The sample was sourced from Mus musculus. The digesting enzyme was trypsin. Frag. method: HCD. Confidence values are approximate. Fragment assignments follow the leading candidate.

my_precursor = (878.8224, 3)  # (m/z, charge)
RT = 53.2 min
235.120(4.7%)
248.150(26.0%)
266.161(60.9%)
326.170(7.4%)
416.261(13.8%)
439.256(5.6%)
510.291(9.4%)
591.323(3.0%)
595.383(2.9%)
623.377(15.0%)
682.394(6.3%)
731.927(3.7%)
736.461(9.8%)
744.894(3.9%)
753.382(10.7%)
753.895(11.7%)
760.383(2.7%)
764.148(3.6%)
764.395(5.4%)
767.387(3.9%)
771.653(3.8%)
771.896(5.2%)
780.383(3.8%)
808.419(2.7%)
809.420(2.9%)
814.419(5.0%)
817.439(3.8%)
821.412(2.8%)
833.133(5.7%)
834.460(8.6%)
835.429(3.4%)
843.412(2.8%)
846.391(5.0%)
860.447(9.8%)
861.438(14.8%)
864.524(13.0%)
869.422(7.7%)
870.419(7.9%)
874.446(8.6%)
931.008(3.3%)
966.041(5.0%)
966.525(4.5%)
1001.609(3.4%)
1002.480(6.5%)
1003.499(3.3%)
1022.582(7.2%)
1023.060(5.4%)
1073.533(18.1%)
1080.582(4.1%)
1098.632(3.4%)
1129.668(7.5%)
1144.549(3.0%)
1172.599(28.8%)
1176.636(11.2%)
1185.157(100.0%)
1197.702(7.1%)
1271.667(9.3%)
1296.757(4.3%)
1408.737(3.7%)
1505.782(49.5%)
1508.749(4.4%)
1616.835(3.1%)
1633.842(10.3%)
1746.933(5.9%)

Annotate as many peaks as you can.
| m/z | ion |
|---|---|
| 760.383 | y6 |
| 874.446 | y7 +N |
| 1002.480 | y8 +Q |
| 1073.533 | y9 +A |
| 1172.599 | y10 +V |
| 1271.667 | y11 +V |
| 1408.737 | y12 +H |
| 1505.782 | y13 +P |
| 753.382 | y13++ |
| 1633.842 | y14 +Q |
| 1746.933 | y15 +L |
| 966.041 | y17++ +AL |
| 1022.582 | y18++ +I |
| 1185.157 | y21++ +PLD |
| 833.133 | y22+++ +K |
| 266.161 | b2 +HK |
| 591.323 | b5 +PLD |
| 1001.609 | b9 |
| 1129.668 | b10 +Q |
| 682.394 | b12++ +PH |
| 731.927 | b13++ +V |
| 1616.835 | y14-NH3 |
| 808.419 | y14-H2O++ |
| 1176.636 | y21-NH3++ |
| 248.150 | b2-H2O |
| 235.120 | internal PH |
| 326.170 | internal PLD |
| 439.256 | internal PLDI |
| 510.291 | internal PLDIA |
| 623.377 | internal PLDIAL |

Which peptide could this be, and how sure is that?
HKPLDIALLQPHVVAQNTQEVQR
Posterior probability: 99%